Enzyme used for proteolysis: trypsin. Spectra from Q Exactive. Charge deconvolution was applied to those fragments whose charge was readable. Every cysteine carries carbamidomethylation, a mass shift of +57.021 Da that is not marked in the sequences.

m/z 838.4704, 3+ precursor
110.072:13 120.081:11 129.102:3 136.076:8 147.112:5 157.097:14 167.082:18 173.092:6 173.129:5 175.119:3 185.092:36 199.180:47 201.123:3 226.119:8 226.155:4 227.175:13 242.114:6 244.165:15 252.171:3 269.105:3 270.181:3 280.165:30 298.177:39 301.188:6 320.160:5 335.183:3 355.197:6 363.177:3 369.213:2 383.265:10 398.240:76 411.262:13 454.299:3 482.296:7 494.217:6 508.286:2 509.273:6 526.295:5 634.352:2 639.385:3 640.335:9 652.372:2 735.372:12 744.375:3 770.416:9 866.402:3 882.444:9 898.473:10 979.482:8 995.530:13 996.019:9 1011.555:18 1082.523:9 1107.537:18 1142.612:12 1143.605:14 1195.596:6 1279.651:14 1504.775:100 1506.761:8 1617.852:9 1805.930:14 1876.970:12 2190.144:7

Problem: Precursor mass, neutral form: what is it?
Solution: 2512.389 Da, which is the difference m/z − 1.00728 multiplied by 3.

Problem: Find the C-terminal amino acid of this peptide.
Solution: K (lysine).

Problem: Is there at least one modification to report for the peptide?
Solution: Negative.

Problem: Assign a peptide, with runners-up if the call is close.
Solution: IIPSILASTLPQHMLQMLQPGPK [almost certain, 99%]

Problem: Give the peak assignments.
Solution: y_1 = 147.112; y_2 = 244.165; y_3 = 301.188; y_4 = 398.240; y_5 = 526.295; y_6 = 639.385; y_7 = 770.416; y_8 = 898.473; y_9 = 1011.555; y_10 = 1142.612; y_11 = 1279.651; y_11++ = 640.335; y_13 = 1504.775; y_14 = 1617.852; y_16 = 1805.930; y_17 = 1876.970; y_18++ = 995.530; y_20 = 2190.144; b_2 = 227.175; b_4 = 411.262; y_1-H2O = 129.102; y_2-H2O = 226.155; y_5-NH3 = 509.273; y_13-NH3++ = 744.375; a_2 = 199.180; a_4 = 383.265; int(PS-CO) = 157.097; int(PS-H2O) = 167.082; int(SI-CO) = 173.129; int(PS) = 185.092; int(SI) = 201.123; int(PQ) = 226.119; int(HM) = 269.105; int(IPS-H2O) = 280.165; int(IPS) = 298.177; int(PQH) = 363.177; int(PSILA) = 482.296; int(PQHM) = 494.217; immonium H = 110.072

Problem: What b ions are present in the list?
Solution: b2 and b4.

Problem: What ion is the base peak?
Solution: The identity of the m/z 1504.775 peak is y_13: the last 13 residues (PQHMLQMLQPGPK), charge 1+.

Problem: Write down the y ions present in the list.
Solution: y1, y2, y3, y4, y5, y6, y7, y8, y9, y10, y11, y13, y14, y16, y17, y18 and y20.

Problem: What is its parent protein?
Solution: Transmembrane and coiled-coil domain-containing protein 6 (TMCO6, Q96DC7), residues 228 to 250.